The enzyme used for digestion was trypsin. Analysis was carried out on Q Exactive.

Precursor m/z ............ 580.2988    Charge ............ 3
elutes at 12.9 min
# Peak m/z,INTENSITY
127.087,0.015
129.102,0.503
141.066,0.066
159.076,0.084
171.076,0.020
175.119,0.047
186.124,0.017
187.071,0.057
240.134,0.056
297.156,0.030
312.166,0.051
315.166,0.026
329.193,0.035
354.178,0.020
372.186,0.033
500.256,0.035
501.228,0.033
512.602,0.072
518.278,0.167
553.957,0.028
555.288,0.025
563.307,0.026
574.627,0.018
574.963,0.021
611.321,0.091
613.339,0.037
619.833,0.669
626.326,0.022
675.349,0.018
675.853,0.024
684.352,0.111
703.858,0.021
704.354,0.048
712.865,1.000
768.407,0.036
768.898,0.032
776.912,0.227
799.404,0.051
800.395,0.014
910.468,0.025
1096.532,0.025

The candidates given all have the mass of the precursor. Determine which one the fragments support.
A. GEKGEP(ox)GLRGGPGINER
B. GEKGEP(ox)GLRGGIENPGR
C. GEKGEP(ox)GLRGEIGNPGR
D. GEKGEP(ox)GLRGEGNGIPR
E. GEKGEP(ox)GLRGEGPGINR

Answer C: GEKGEP(ox)GLRGEIGNPGR. Ion matches (b and y): 11 for A, 12 for B, 14 for C, 12 for D and 12 for E.

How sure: 0.90
Labelled peaks:
* 175.119 = y1+
* 329.193 = y3+
* 500.256 = y5+
* 613.339 = y6+
* 799.404 = y8+
* 563.307 = y11++
* 619.833 = y12++
* 684.352 = y13++
* 712.865 = y14++
* 776.912 = y15++
* 518.278 = y15+++
* 187.071 = b2+
* 315.166 = b3+
* 372.186 = b4+
* 501.228 = b5+
* 312.166 = y3-NH3+
* 675.349 = y13-H2O++
* 703.858 = y14-H2O++
* 704.354 = y14-NH3++
* 297.156 = b3-H2O+
* 354.178 = b4-H2O+
* 159.076 = a2+
* 574.627 = precursor-NH3+++
* 171.076 = int P(ox)G
* 186.124 = int KG
* 626.326 = int P(ox)GLRGE
* 574.963 = precursor-NH3+++ iso1
* 675.853 = y13-H2O++ iso1